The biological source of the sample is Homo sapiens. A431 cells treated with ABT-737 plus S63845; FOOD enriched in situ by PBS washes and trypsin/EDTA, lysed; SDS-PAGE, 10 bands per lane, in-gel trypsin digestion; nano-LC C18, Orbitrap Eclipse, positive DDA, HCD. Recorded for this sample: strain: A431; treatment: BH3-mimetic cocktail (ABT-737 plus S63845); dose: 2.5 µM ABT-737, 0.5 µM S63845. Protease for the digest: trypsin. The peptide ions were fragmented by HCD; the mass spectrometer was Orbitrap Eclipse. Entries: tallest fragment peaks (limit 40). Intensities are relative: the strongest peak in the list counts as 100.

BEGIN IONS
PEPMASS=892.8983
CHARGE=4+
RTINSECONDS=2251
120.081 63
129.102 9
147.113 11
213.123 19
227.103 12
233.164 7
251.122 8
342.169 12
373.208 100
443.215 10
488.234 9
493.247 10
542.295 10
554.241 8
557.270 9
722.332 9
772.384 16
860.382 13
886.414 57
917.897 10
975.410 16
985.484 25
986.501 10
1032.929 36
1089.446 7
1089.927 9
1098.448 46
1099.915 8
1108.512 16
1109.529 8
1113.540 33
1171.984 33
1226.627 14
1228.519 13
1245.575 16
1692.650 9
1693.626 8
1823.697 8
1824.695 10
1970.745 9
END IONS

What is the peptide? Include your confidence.
  [Acetyl]-GLETEKADVQLFMDDDSYSHHSGLEYADPEK (confidence 99%)

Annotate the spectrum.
{"imm(F)": 120.081, "y1-H2O": 129.102, "y1": 147.113, "b2": 213.123, "internal PE": 227.103, "b3": 342.169, "y3": 373.208, "b4": 443.215, "y4": 488.234, "b9(2+)": 493.247, "b5-H2O": 554.241, "b10(2+)": 557.270, "y6": 722.332, "y15(2+)": 860.382, "b8": 886.414, "y16(2+)": 917.897, "y17(2+)": 975.410, "b9": 985.484, "y18(2+)": 1032.929, "y19-H2O(2+)": 1089.446, "y19-NH3(2+)": 1089.927, "y19(2+)": 1098.448, "y10": 1108.512, "b10": 1113.540, "y20(2+)": 1171.984, "b11": 1226.627, "y21(2+)": 1228.519, "y11": 1245.575}